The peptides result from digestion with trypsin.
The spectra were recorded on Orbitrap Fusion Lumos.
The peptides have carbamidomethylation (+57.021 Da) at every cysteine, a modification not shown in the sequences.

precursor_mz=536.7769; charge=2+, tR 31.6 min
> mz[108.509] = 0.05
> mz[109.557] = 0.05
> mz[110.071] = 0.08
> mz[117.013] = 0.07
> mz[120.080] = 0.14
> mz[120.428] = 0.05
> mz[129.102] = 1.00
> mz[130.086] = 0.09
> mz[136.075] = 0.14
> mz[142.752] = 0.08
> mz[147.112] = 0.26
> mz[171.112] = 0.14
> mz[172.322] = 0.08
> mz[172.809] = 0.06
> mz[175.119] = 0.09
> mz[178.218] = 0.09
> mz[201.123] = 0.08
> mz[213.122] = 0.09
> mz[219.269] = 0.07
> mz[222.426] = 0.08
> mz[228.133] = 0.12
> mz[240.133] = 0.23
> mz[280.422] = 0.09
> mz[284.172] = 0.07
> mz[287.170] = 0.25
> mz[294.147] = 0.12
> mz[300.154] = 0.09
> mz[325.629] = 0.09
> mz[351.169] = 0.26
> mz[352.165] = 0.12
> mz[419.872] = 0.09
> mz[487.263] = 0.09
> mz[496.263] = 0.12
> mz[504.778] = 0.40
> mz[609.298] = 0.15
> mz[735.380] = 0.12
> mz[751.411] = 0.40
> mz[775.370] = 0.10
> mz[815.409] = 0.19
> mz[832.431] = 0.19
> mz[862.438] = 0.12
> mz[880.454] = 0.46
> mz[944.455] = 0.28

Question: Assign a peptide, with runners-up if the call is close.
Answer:
- KEGFFIGM(+15.99)K - confident, 99%

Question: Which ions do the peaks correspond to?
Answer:
mz,ion
120.080,Imm-F
129.102,y1-H2O
130.086,y1-NH3
147.112,y1
240.133,b2-H2O
287.170,a3
294.147,y2
351.169,y3
352.165,internal GFF
504.778,parent-CH4SO²⁺
609.298,b5
751.411,y7-CH4SO
815.409,y7
862.438,b8-CH4SO
880.454,y8-CH4SO
944.455,y8

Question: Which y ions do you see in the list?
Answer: y1, y2, y3, y7 and y8.

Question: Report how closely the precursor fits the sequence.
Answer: Expected m/z 536.7784; deviation -2.8 ppm.

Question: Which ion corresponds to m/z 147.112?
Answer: Peak at m/z 147.112, assigned y1: the last residue (K), charge 1+.